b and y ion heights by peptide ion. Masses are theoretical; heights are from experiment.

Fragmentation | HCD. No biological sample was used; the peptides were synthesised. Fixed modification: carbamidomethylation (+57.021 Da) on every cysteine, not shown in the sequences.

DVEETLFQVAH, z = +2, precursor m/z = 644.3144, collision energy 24
> 156.0768[17] y1+
> 215.1026[70] b2+
> 227.1139[20] y2+
> 301.1583[1] y5++
> 326.1823[25] y3+
> 344.1452[41] b3+
> 357.7003[2] y6++
> 408.2242[5] y7++
> 454.2408[33] y4+
> 472.7455[1] y8++
> 473.1878[20] b4+
> 537.2667[14] y9++
> 574.2355[17] b5+
> 586.8010[1] y10++
> 601.3093[100] y5+
> 687.3196[10] b6+
> 714.3933[41] y6+
> 815.4410[58] y7+
> 834.3880[4] b7+
> 944.4836[41] y8+
> 962.4465[1] b8+
> 1061.5150[1] b9+
> 1073.5262[41] y9+

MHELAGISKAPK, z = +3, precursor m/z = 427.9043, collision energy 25
> 147.1128[16] y1+
> 222.1525[2] y4++
> 244.1656[34] y2+
> 256.1203[1] b4++
> 265.6685[32] y5++
> 269.1067[66] b2+
> 315.2027[22] y3+
> 320.1496[2] b6++
> 322.2105[8] y6++
> 350.7213[16] y7++
> 376.6916[1] b7++
> 386.2398[14] y8++
> 398.1493[21] b3+
> 420.2076[2] b8++
> 442.7818[14] y9++
> 443.2976[13] y4+
> 484.2551[1] b9++
> 507.3031[55] y10++
> 511.2333[18] b4+
> 519.7737[10] b10++
> 530.3297[100] y5+
> 568.3000[7] b11++
> 575.8326[76] y11++
> 582.2704[13] b5+
> 639.2919[86] b6+
> 643.4138[7] y6+
> 700.4352[21] y7+
> 752.3760[11] b7+
> 771.4723[15] y8+
> 839.4080[3] b8+
> 884.5564[5] y9+
> 1013.5990[2] y10+
> 1038.5400[1] b10+

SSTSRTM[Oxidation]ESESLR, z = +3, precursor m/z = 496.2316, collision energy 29
> 175.0713[22] b2+
> 175.1190[3] y1+
> 252.6425[1] y4++
> 260.1297[1] b5++
> 276.1190[1] b3+
> 288.2030[1] y2+
> 296.1585[1] y5++
> 310.6536[1] b6++
> 360.6798[1] y6++
> 375.2350[8] y3+
> 384.1713[1] b7++
> 448.6925[1] b8++
> 484.7213[1] y8++
> 492.2086[1] b9++
> 504.2776[8] y4+
> 519.2521[1] b5+
> 562.7719[5] y9++
> 591.3097[8] y5+
> 606.2879[41] y10++
> 620.2998[1] b6+
> 656.8117[100] y11++
> 700.3278[19] y12++
> 720.3522[4] y6+
> 767.3352[1] b7+
> 867.3876[1] y7+
> 896.3778[1] b8+
> 968.4354[1] y8+
> 983.4099[1] b9+

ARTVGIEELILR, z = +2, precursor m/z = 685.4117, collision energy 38
> 175.1190[100] y1+
> 228.1455[23] b2+
> 288.2030[15] y2+
> 329.1932[8] b3+
> 364.2085[4] b7++
> 401.2871[8] y3+
> 428.2616[3] b4+
> 428.7298[12] b8++
> 443.2738[1] y7++
> 485.2718[8] b9++
> 485.2831[8] b5+
> 514.3712[36] y4+
> 598.3559[14] b11++
> 598.3671[14] b6+
> 643.4138[28] y5+
> 649.8932[6] y11++
> 727.4097[28] b7+
> 772.4564[28] y6+
> 856.4523[79] b8+
> 885.5404[14] y7+
> 942.5618[88] y8+
> 969.5364[50] b9+
> 1041.6302[32] y9+
> 1082.6205[28] b10+
> 1142.6780[50] y10+
> 1195.7045[14] b11+

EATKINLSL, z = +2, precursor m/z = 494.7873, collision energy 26
> 132.1019[65] y1+
> 201.0870[9] b2+
> 219.1339[100] y2+
> 332.2180[4] y3+
> 687.4399[6] y6+
> 770.4407[24] b7+
> 788.4876[21] y7+
> 857.4727[13] b8+
> 859.5247[4] y8+